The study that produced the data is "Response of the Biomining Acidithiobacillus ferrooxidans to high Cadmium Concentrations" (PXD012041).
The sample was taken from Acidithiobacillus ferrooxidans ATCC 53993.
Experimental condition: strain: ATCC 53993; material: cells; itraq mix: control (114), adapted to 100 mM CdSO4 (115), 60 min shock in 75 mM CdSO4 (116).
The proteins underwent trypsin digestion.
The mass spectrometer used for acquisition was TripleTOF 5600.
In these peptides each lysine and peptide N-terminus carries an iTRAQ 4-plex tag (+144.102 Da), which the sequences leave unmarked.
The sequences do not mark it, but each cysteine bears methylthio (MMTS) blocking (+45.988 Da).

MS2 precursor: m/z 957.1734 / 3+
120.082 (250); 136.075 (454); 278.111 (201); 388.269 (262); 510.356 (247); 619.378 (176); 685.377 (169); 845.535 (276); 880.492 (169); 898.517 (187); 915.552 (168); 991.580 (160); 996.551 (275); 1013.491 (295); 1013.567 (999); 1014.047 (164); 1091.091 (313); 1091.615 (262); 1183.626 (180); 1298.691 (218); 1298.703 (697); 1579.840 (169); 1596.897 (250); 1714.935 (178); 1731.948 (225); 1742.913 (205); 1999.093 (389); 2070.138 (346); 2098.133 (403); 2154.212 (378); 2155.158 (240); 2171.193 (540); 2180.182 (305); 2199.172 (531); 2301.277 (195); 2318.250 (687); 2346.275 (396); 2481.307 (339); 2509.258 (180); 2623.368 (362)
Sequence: LLRIEEDLGDAARYPGLATFYNLD
Match confidence: 0.90
Mods: only the fixed ones
Molecular formula: C127[13C]3H201N32[15N]O40
Theoretical neutral mass: 2868.4780 Da
Precursor error: +7.1 ppm
Intensity explained: 65%
Bonds covered: 11 of 23
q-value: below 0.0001
Taxon: Acidithiobacillus ferrooxidans
Observed mass: 2868.498 Da
Interpreted peaks: 1013.491 (y9) | 1013.567 (b7) | 1298.703 (b10) | 685.377 (b11(2+)) | 1596.897 (b13) | 880.492 (b14(2+)) | 1014.047 (b17(2+)) | 2098.133 (b18) | 2199.172 (b19) | 2346.275 (b20) | 2623.368 (b22) | 510.356 (b3-NH3) | 996.551 (b7-NH3) | 1579.840 (b13-NH3) | 1742.913 (b14-NH3) | 1091.091 (b19-H2O(2+)) | 2070.138 (a18) | 2171.193 (a19) | 2318.250 (a20) | 278.111 (int YN) | 120.082 (imm F) | 136.075 (imm Y)